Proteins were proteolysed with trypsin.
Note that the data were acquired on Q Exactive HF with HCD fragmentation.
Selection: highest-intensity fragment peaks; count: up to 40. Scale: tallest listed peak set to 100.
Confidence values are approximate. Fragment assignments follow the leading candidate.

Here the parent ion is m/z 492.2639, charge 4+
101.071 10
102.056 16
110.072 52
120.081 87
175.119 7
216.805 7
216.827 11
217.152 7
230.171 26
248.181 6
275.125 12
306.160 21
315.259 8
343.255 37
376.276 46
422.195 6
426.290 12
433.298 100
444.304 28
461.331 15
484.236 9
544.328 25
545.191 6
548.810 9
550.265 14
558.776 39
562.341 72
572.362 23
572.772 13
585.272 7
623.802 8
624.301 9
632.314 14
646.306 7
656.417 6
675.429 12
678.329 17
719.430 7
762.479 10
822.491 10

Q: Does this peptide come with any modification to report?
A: Yes: a TMT 6/10/11-plex tag on the N-terminus, trioxidation on C5 and a TMT 6/10/11-plex tag on K12.

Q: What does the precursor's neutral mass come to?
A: The value is 1965.026 Da, the product of (m/z − 1.00728) and 4.

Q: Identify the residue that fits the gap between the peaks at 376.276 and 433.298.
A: Measured gap 57.022 versus residue mass 57.021: a match to glycine (G).

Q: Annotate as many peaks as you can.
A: {"y1": 376.276, "y2": 433.298, "y2(2+)": 217.152, "y3": 562.341, "y4": 675.429, "y5": 822.491, "y7(2+)": 548.810, "y8(2+)": 624.301, "b1": 343.255, "b2": 444.304, "b3": 572.362, "b4": 719.430, "b7(2+)": 572.772, "b8(2+)": 646.306, "y3-18": 544.328, "b2-18": 426.290, "a1": 315.259, "int. HH": 275.125, "int. HHF": 422.195, "Q immonium": 101.071, "E immonium": 102.056, "H immonium": 110.072, "F immonium": 120.081, "tag ion": 230.171}

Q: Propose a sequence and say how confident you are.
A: (tmt)-ITQFC(triox)HHFLEGK(tmt) [0.90]